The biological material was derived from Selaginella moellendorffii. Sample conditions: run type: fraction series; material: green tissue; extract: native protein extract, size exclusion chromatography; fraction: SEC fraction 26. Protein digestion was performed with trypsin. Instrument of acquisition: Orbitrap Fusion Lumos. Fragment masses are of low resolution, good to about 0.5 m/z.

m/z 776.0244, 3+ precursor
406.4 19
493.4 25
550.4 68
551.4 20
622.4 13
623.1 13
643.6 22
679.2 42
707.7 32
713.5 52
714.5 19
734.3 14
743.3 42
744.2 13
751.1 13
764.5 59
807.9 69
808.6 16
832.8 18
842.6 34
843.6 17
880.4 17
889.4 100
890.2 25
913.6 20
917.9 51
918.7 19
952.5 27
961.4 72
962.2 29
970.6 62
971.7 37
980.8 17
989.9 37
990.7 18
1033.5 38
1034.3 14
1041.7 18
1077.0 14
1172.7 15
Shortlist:
1. YQDEGHDTIILAGAEYGSGSSR: 99%
PTMs: none | Molecular formula: C98H148N28O38 | Precursor mass error: +0.2 ppm | Matched intensity: 75% | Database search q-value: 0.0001 | Precursor neutral mass: 2325.051 Da
Ions assigned: 406.4 = y4; 493.4 = y5 +S; 550.4 = y6 +G; 713.5 = y7 +Y; 842.6 = y8 +E; 913.6 = y9 +A; 970.6 = y10 +G; 1041.7 = y11 +A; 1172.7 = b10; 643.6 = b11++ +L; 707.7 = b13++ +AG; 743.3 = b14++ +A; 807.9 = b15++ +E; 889.4 = b16++ +Y; 917.9 = b17++ +G; 961.4 = b18++ +S; 989.9 = b19++ +G; 1033.5 = b20++ +S; 1077.0 = b21++ +S; 980.8 = b19-H2O++; 679.2 = b12++ or y20+++; 551.4 = y6 isotope; 714.5 = y7 isotope; 843.6 = y8 isotope; 971.7 = y10 isotope